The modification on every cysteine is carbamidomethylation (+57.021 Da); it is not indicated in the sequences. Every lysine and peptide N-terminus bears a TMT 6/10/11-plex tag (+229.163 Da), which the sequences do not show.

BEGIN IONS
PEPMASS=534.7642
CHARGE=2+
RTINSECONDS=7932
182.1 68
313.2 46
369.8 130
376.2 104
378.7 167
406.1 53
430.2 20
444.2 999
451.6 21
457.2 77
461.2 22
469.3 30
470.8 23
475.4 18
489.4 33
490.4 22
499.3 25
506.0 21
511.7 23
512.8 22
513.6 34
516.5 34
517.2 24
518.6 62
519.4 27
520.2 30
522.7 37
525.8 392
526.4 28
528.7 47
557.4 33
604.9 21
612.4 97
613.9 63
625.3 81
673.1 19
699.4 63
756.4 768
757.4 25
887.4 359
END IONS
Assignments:
  182.1 y1
  313.2 y2
  444.2 b2
  457.2 y4
  525.8 precursor-H2O²⁺
  612.4 b4
  625.3 y6
  699.4 b5
  756.4 b6
  757.4 b6 13C
  887.4 b7
Proposed peptide: DVPASGMY
Probability correct: 98%
Lower-ranked matches: none
Elemental formula: C44[13C]4H74N9[15N]O15S
Calculated mass: 1067.5160 Da
Precursor mass error: -2.0 ppm
Explained intensity: 71%
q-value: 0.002
Termini: one end was not made by the enzyme
Order not shown by the fragments: D1-V2, P3-A4

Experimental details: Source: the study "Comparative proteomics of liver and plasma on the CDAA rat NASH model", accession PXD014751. The sample was taken from Rattus norvegicus. Conditions of this sample: strain: Han Wistar (RjHan:WI); time: 12 weeks on diet; diet: CDAA and CSAA animals mixed in one TMT plex. The digestion used trypsin. Data were collected with CID fragmentation on Orbitrap Fusion Lumos. The fragment scans are low resolution (about ±0.5 m/z).